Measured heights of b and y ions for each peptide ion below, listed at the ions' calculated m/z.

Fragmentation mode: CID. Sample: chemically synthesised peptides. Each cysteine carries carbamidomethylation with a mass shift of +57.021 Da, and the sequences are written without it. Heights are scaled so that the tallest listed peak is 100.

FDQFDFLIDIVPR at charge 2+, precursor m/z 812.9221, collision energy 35
[263.103 4] <b2+>
[272.172 42] <y2+>
[356.721 6] <y6++>
[371.240 56] <y3+>
[391.161 19] <b3+>
[413.263 2] <y7++>
[484.324 36] <y4+>
[486.797 2] <y8++>
[538.230 23] <b4+>
[544.311 4] <y9++>
[599.351 100] <y5+>
[617.845 5] <y10++>
[653.257 20] <b5+>
[681.874 23] <y11++>
[712.435 70] <y6+>
[739.388 14] <y12++>
[800.325 28] <b6+>
[825.519 72] <y7+>
[913.409 29] <b7+>
[972.588 26] <y8+>
[1026.493 55] <b8+>
[1087.615 72] <y9+>
[1141.520 27] <b9+>
[1234.683 24] <y10+>
[1254.604 48] <b10+>
[1353.672 80] <b11+>
[1362.742 3] <y11+>
[1450.725 5] <b12+>
[1477.769 6] <y12+>

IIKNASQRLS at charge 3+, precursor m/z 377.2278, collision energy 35
[227.175 8] <b2+>
[270.679 1] <b5++>
[295.666 2] <y5++>
[314.195 4] <b6++>
[452.254 100] <y8++>
[456.275 2] <b8++>
[503.294 11] <y4+>
[508.796 55] <y9++>
[512.817 3] <b9++>
[590.326 1] <y5+>
[775.406 2] <y7+>

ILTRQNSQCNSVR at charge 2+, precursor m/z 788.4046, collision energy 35
[274.187 9] <y2+>
[328.223 9] <b3+>
[361.219 22] <y3+>
[382.179 13] <y6++>
[425.695 4] <y7++>
[471.262 9] <b8++>
[475.262 35] <y4+>
[484.324 43] <b4+>
[612.383 22] <b5+>
[624.797 13] <y10++>
[635.293 70] <y5+>
[651.815 30] <b11++>
[675.321 17] <y11++>
[726.426 61] <b6+>
[763.352 35] <y6+>
[813.458 13] <b7+>
[850.384 65] <y7+>
[941.516 43] <b8+>
[964.427 78] <y8+>
[1092.485 100] <y9+>
[1101.547 9] <b9+>
[1215.590 35] <b10+>
[1302.622 17] <b11+>
[1401.690 61] <b12+>

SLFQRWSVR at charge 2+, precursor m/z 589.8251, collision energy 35
[175.119 29] <y1+>
[201.123 13] <b2+>
[274.187 8] <y2+>
[316.679 3] <b5++>
[348.192 6] <b3+>
[352.204 2] <y5++>
[361.219 22] <y3+>
[416.233 10] <y6++>
[453.235 2] <b7++>
[476.250 4] <b4+>
[489.767 20] <y7++>
[502.769 3] <b8++>
[546.309 11] <y8++>
[547.299 80] <y4+>
[632.352 35] <b5+>
[703.400 4] <y5+>
[818.431 19] <b6+>
[831.458 3] <y6+>
[905.463 29] <b7+>
[978.527 4] <y7+>
[1004.531 100] <b8+>

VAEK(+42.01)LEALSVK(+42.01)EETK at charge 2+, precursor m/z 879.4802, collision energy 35
[300.155 4] <b3+>
[377.203 5] <y3+>
[470.261 8] <b4+>
[488.271 4] <y8++>
[506.246 17] <y4+>
[523.790 1] <y9++>
[583.345 14] <b5+>
[676.351 50] <y5+>
[691.382 1] <b12++>
[712.388 14] <b6+>
[729.906 6] <y12++>
[775.420 21] <y6+>
[783.425 26] <b7+>
[794.427 11] <y13++>
[806.427 2] <b14++>
[829.946 2] <y14++>
[862.452 100] <y7+>
[896.509 40] <b8+>
[975.536 33] <y8+>
[983.541 7] <b9+>
[1046.573 33] <y9+>
[1082.609 6] <b10+>
[1175.615 48] <y10+>
[1252.715 13] <b11+>
[1288.699 22] <y11+>
[1381.757 6] <b12+>
[1458.805 3] <y12+>
[1510.800 7] <b13+>
[1611.848 5] <b14+>

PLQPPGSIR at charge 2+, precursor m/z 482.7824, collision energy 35
[211.144 12] <b2+>
[265.158 11] <y5++>
[288.203 2] <y2+>
[313.685 2] <y6++>
[339.203 51] <b3+>
[377.714 4] <y7++>
[432.257 2] <y4+>
[434.256 1] <y8++>
[436.255 2] <b4+>
[529.309 7] <y5+>
[626.362 100] <y6+>
[754.421 23] <y7+>
[867.505 2] <y8+>

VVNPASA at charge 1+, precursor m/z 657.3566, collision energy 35
[313.187 10] <b3+>
[345.177 100] <y4+>
[410.240 3] <b4+>
[459.220 47] <y5+>
[481.277 29] <b5+>
[558.288 3] <y6+>
[568.309 60] <b6+>

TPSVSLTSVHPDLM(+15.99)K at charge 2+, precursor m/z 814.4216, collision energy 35
[286.140 1] <b3+>
[294.148 4] <y2+>
[385.208 5] <b4+>
[407.232 16] <y3+>
[472.240 5] <b5+>
[522.259 8] <y4+>
[553.796 3] <b11++>
[578.805 3] <y10++>
[585.324 9] <b6+>
[619.312 100] <y5+>
[622.321 8] <y11++>
[667.851 3] <b13++>
[671.855 9] <y12++>
[686.372 6] <b7+>
[715.371 30] <y13++>
[741.369 13] <b14++>
[756.371 68] <y6+>
[763.898 17] <y14++>
[773.404 23] <b8+>
[855.439 22] <y7+>
[872.472 12] <b9+>
[942.471 43] <y8+>
[1009.531 96] <b10+>
[1043.519 60] <y9+>
[1106.584 4] <b11+>
[1156.603 19] <y10+>
[1221.611 21] <b12+>
[1243.635 49] <y11+>
[1334.695 10] <b13+>
[1342.703 5] <y12+>
[1429.736 8] <y13+>
[1481.730 5] <b14+>

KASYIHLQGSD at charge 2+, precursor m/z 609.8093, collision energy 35
[200.139 5] <b2+>
[221.077 8] <y2+>
[278.098 4] <y3+>
[282.163 2] <b5++>
[287.171 4] <b3+>
[328.654 4] <y6++>
[350.692 19] <b6++>
[385.196 2] <y7++>
[406.157 26] <y4+>
[407.235 18] <b7++>
[450.235 15] <b4+>
[466.727 2] <y8++>
[471.264 86] <b8++>
[499.775 39] <b9++>
[510.243 8] <y9++>
[519.241 32] <y5+>
[543.291 89] <b10++>
[545.762 12] <y10++>
[563.319 60] <b5+>
[656.300 91] <y6+>
[700.378 71] <b6+>
[769.384 25] <y7+>
[813.462 100] <b7+>
[932.447 12] <y8+>
[941.520 30] <b8+>
[998.542 5] <b9+>
[1019.479 39] <y9+>
[1090.516 46] <y10+>

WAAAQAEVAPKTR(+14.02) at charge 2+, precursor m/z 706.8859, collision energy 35
[258.124 14] <b2+>
[290.182 5] <y2+>
[329.161 24] <b3+>
[400.198 14] <b4+>
[407.743 3] <y7++>
[418.277 6] <y3+>
[443.261 9] <y8++>
[507.291 12] <y9++>
[515.330 100] <y4+>
[528.257 24] <b5+>
[542.809 32] <y10++>
[562.298 5] <b11++>
[578.328 70] <y11++>
[586.367 84] <y5+>
[599.294 15] <b6+>
[612.822 6] <b12++>
[613.846 15] <y12++>
[685.436 87] <y6+>
[728.336 9] <b7+>
[814.478 80] <y7+>
[827.405 27] <b8+>
[885.515 94] <y8+>
[898.442 24] <b9+>
[995.495 5] <b10+>
[1013.574 42] <y9+>
[1084.611 12] <y10+>
[1123.589 1] <b11+>
[1155.648 10] <y11+>
[1224.637 7] <b12+>
[1226.685 5] <y12+>

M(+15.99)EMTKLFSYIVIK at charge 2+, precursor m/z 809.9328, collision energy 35
[260.197 15] <y2+>
[359.265 15] <y3+>
[408.126 15] <b3+>
[509.173 15] <b4+>
[574.262 8] <b9++>
[630.804 15] <b10++>
[635.413 8] <y5+>
[637.268 23] <b5+>
[671.894 15] <y11++>
[680.338 85] <b11++>
[722.445 31] <y6+>
[736.880 15] <b12++>
[750.352 23] <b6+>
[869.513 62] <y7+>
[897.421 15] <b7+>
[982.597 100] <y8+>
[984.453 8] <b8+>
[1110.692 15] <y9+>
[1147.516 15] <b9+>
[1211.740 23] <y10+>
[1260.600 23] <b10+>
[1359.669 23] <b11+>
[1472.753 15] <b12+>

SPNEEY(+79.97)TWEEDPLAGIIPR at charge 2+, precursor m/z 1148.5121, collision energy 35
[385.256 12] <y3+>
[428.178 2] <b4+>
[498.340 4] <y4+>
[555.361 29] <y5+>
[557.220 6] <b5+>
[605.327 1] <y11++>
[626.398 15] <y6+>
[698.367 3] <y12++>
[739.482 2] <y7+>
[800.250 15] <b6+>
[836.535 100] <y8+>
[870.406 5] <y14++>
[901.298 6] <b7+>
[934.927 1] <y15++>
[951.562 38] <y9+>
[999.448 5] <y16++>
[1056.470 8] <y17++>
[1080.605 37] <y10+>
[1087.377 13] <b8+>
[1104.996 12] <y18++>
[1209.647 32] <y11+>
[1216.419 12] <b9+>
[1345.462 18] <b10+>
[1395.727 28] <y12+>
[1460.489 46] <b11+>
[1496.774 39] <y13+>
[1557.542 3] <b12+>
[1670.626 6] <b13+>
[1739.804 10] <y14+>
[1741.663 12] <b14+>
[1798.684 2] <b15+>
[1868.847 2] <y15+>
[1911.768 15] <b16+>

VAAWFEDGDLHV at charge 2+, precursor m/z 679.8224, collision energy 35
[242.150 3] <b3+>
[255.145 1] <y2+>
[328.156 100] <y6++>
[368.229 3] <y3+>
[428.229 7] <b4+>
[466.211 2] <y8++>
[483.256 3] <y4+>
[540.278 6] <y5+>
[559.251 6] <y9++>
[575.298 10] <b5+>
[594.770 13] <y10++>
[621.283 45] <b11++>
[630.288 27] <y11++>
[655.305 10] <y6+>
[704.340 2] <b6+>
[784.347 15] <y7+>
[819.367 2] <b7+>
[876.389 1] <b8+>
[931.416 35] <y8+>
[991.416 2] <b9+>
[1104.500 1] <b10+>
[1117.495 17] <y9+>
[1188.532 6] <y10+>

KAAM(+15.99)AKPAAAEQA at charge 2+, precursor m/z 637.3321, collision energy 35
[200.139 10] <b2+>
[218.114 8] <y2+>
[271.176 2] <b3+>
[347.156 3] <y3+>
[418.193 7] <y4+>
[428.739 2] <b9++>
[464.258 6] <b10++>
[489.249 14] <b5+>
[528.779 19] <b11++>
[537.766 2] <y11++>
[560.267 4] <y6+>
[573.285 5] <y12++>
[592.808 100] <b12++>
[617.344 36] <b6+>
[657.320 34] <y7+>
[785.415 17] <y8+>
[856.471 23] <b9+>
[927.508 21] <b10+>
[1003.488 4] <y10+>
[1056.551 34] <b11+>
[1074.525 8] <y11+>
[1145.562 11] <y12+>